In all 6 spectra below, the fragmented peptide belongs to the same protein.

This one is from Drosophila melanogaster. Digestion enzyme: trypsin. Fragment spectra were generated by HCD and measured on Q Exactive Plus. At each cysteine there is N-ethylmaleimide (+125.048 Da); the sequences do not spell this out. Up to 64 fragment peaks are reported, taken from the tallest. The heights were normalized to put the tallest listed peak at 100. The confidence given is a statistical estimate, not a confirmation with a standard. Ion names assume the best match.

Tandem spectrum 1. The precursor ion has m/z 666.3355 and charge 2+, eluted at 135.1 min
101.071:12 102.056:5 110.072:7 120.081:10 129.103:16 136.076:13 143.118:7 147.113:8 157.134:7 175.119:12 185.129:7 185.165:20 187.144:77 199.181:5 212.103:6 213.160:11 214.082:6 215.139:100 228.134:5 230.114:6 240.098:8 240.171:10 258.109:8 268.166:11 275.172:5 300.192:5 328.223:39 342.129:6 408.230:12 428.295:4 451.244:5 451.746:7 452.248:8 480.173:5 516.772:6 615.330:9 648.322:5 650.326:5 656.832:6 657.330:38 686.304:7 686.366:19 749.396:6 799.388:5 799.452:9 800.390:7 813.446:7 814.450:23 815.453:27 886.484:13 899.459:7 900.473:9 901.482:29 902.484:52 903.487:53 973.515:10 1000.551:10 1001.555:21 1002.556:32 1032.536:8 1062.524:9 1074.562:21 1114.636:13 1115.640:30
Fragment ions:
a1 101.071
immonium E 102.056
y1 175.119
a2 230.114
b2-H2O 240.098
b2 258.109
b3-NH3 342.129
y4 615.330
p-H2O++ 657.330
y5 686.366
y6 799.452
y7 886.484
y8 973.515
y9 1074.562
Rank 1: QETSSLACVLR, probability 0.99

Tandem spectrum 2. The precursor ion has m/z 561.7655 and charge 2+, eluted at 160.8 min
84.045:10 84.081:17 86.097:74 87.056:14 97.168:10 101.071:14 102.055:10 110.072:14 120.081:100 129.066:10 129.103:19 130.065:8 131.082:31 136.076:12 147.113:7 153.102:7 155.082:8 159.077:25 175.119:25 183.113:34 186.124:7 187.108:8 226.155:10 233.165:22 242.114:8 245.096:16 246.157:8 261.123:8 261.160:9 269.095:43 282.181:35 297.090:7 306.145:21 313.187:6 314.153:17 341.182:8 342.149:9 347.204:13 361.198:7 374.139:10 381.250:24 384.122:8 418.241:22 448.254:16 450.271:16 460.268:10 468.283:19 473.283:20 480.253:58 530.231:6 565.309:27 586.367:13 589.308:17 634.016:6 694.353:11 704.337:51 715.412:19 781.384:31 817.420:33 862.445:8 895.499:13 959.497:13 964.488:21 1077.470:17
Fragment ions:
immonium E-H2O 84.045
immonium L/I 86.097
immonium E 102.055
immonium F 120.081
y1 175.119
y2 246.157
a2 314.153
b2 342.149
y3 347.204
y4 418.241
y5 565.309
y6 694.353
y7 781.384
Rank 1: CLSEFATAR, probability 0.99
Likely co-fragmented peptide: SAFLDEVWR (2+, m/z 561.79): b2 159.077, b3 306.145, y2 361.198, y3 460.268, y4 589.308, y5 704.337, y6 817.420, y7 964.488

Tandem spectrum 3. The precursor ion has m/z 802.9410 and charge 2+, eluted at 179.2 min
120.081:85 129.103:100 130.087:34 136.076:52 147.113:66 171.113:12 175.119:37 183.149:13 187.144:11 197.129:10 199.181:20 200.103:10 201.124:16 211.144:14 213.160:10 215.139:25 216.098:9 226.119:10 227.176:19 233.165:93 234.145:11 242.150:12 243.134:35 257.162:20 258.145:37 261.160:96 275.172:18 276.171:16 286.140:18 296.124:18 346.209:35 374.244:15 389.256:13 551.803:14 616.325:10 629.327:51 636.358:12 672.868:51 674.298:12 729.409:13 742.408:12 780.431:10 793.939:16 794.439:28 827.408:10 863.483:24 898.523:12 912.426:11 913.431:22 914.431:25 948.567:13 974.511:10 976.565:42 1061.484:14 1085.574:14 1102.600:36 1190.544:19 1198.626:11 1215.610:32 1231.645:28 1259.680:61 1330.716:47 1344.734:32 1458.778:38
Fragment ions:
immonium F 120.081
y1-H2O 129.103
y1-NH3 130.087
y1 147.113
int(LP-CO) 183.149
int(LL-CO) 199.181
int(AQ) 200.103
int(LP) 211.144
int(LE-CO) 215.139
int(LL) 227.176
a2 233.165
int(LE) 243.134
y2-H2O 257.162
y2-NH3 258.145
b2 261.160
y2 275.172
y3 346.209
b3 374.244
y10++ 551.803
y11++ 616.325
y6 629.327
y12++ 672.868
y13++ 729.409
y7 742.408
p-H2O++ 793.939
p-H2O++ iso1 794.439
b7 863.483
a8 948.567
b8 976.565
y10-NH3 1085.574
y10 1102.600
y11 1231.645
b11 1259.680
b12 1330.716
y12 1344.734
b13 1458.778
Rank 1: FLLEGFRLPGEAQK, probability 0.99

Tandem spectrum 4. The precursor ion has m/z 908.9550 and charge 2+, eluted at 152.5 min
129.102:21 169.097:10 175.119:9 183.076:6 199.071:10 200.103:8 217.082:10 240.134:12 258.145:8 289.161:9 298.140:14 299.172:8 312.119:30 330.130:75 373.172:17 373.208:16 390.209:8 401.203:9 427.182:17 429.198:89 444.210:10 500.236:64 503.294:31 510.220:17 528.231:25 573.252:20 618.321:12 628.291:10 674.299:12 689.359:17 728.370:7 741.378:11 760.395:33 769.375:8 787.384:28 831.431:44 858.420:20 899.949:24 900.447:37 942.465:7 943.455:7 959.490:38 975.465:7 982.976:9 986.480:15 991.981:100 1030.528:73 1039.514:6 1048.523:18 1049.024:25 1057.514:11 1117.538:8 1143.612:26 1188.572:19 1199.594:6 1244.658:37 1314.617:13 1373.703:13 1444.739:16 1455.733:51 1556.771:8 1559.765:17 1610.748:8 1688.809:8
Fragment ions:
y1 175.119
int(AQ) 200.103
b2-H2O 240.134
b2 258.145
y3 289.161
b3 373.172
y4 390.209
int(ADLT) 401.203
b4-NH3 427.182
b4 444.210
y5 503.294
b5 573.252
y6 618.321
b6 674.299
y7 689.359
y8 760.395
b7-H2O 769.375
b7 787.384
y9 831.431
b8 858.420
p-H2O++ 899.949
p-NH3++ 900.447
y10-NH3 942.465
y10 959.490
b9 986.480
y11 1030.528
b10-H2O 1039.514
b10 1057.514
y12 1143.612
b12 1199.594
y13 1244.658
b13 1314.617
y14 1373.703
y15 1444.739
y16 1559.765
y17 1688.809
Rank 1: KEDAETLAQAAADLTGGR, probability 0.99

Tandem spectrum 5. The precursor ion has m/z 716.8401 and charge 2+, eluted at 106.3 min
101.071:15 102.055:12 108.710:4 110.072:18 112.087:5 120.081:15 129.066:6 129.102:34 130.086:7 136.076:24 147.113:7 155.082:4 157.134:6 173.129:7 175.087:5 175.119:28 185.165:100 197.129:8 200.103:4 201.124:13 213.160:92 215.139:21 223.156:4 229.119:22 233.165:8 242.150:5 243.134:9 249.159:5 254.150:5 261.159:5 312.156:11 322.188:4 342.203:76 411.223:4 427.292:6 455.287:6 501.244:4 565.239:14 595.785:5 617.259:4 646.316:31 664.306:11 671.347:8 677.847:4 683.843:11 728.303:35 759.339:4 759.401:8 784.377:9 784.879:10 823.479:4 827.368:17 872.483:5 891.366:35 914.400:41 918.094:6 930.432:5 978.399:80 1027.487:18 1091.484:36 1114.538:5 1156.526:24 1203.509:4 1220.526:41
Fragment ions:
immonium E 102.055
immonium R-NH3 112.087
immonium Y 136.076
int(IS-CO) 173.129
y1 175.119
a2 185.165
int(IS) 201.124
b2 213.160
int(EI-CO) 215.139
int(VE) 229.119
int(EI) 243.134
b3 342.203
a4 427.292
b4 455.287
y4-CH4SO 501.244
y4 565.239
y5-CH4SO 664.306
y5 728.303
y6-CH4SO 827.368
y6 891.366
y7-CH4SO 914.400
y7 978.399
y8-CH4SO 1027.487
y8 1091.484
y9-CH4SO 1156.526
y9-NH3 1203.509
y9 1220.526
Rank 1: IVEISYYNM[Oxidation]ER, probability 0.99

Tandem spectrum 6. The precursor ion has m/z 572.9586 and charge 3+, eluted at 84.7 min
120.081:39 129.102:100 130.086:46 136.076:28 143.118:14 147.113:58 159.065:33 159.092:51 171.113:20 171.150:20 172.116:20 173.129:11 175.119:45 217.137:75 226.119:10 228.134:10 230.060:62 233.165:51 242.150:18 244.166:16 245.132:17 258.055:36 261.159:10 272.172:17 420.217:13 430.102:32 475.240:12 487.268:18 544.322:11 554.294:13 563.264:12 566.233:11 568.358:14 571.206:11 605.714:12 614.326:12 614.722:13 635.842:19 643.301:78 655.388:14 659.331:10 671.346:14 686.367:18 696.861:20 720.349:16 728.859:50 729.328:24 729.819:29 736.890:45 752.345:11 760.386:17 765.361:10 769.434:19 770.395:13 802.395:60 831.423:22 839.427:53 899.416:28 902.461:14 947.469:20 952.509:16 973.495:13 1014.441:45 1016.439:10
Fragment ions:
immonium F 120.081
y1-H2O 129.102
y1-NH3 130.086
y1 147.113
a2 233.165
b2 261.159
y7++ 420.217
y10++ 614.326
y11++ 671.346
y12-CH4SO++ 696.861
y12-NH3++ 720.349
y12++ 728.859
b6 765.361
y13-CH4SO++ 770.395
y13++ 802.395
y7 839.427
y8 952.509
Rank 1: IFDNM[Oxidation]KLPEHVTEK, probability 0.99

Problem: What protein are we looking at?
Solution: LD29171p (Sec71, Q9VJW1).